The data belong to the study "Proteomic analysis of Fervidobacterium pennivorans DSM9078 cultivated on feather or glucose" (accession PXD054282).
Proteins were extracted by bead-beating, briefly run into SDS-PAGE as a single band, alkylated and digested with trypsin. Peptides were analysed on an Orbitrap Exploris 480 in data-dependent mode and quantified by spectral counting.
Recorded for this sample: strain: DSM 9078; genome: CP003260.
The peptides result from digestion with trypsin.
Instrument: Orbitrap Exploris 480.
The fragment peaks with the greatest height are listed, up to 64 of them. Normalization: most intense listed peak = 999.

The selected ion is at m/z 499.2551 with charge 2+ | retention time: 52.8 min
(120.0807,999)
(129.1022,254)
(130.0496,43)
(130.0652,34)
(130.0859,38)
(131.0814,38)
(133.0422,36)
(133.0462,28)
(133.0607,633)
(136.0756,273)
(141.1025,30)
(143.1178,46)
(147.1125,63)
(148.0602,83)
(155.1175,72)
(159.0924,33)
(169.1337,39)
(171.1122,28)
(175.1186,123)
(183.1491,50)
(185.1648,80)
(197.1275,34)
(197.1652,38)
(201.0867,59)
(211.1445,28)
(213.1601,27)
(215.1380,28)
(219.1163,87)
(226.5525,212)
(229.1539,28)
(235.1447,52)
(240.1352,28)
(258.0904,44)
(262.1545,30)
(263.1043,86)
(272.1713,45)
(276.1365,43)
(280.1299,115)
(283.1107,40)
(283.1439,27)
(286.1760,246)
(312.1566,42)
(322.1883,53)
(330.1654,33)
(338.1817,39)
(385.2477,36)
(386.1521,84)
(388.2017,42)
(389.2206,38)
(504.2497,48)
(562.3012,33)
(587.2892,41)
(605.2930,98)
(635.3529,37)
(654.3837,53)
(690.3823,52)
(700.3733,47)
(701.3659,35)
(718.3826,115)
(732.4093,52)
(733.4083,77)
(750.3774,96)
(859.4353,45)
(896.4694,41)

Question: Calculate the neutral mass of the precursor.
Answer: The expression (m/z − 1.00728) × 2 evaluates to 996.496 Da.

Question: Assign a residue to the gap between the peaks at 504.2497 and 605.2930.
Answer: Delta = 101.0433; match: threonine (T) (residue mass 101.0477).

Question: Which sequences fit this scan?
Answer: KM[Oxidation]IDTLFN (99%)

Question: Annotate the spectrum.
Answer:
ion	m/z
y1	133.0607
y2	280.1299
b2	276.1365
b3	389.2206
b4	504.2497
b5	605.2930
b6	718.3826
y2-NH3	263.1043
b5-H2O	587.2892
b6-CH4SO	654.3837
b6-H2O	700.3733
b6-NH3	701.3659
a6	690.3823
int TL-H2O	197.1275
int TL	215.1380
int IDT-H2O	312.1566
int IDT	330.1654
imm(F)	120.0807